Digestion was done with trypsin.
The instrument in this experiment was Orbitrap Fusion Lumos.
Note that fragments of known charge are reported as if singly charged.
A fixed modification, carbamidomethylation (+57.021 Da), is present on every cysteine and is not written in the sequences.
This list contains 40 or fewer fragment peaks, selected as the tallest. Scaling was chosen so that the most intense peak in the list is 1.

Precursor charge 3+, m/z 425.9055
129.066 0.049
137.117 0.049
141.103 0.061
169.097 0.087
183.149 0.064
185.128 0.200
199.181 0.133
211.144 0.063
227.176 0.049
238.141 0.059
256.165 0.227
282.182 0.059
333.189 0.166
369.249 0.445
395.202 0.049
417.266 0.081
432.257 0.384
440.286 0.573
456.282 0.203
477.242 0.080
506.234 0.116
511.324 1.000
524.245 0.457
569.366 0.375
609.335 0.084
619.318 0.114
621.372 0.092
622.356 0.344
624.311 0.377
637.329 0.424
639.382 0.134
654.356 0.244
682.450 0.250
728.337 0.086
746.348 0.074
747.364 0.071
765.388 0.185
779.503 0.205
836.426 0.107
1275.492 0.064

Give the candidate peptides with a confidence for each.
K[+8.0142]EEELQAALAR[+10.0083]
ID confidence: confident
Next best: -

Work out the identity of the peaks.
185.128 y1, 256.165 y2, 369.249 y3, 440.286 y4, 511.324 y5, 639.382 y6, 395.202 b3, 524.245 b4, 637.329 b5, 765.388 b6, 836.426 b7, 622.356 y6-NH3, 432.257 y8-H2O^2+, 506.234 b4-H2O, 619.318 b5-H2O, 609.335 a5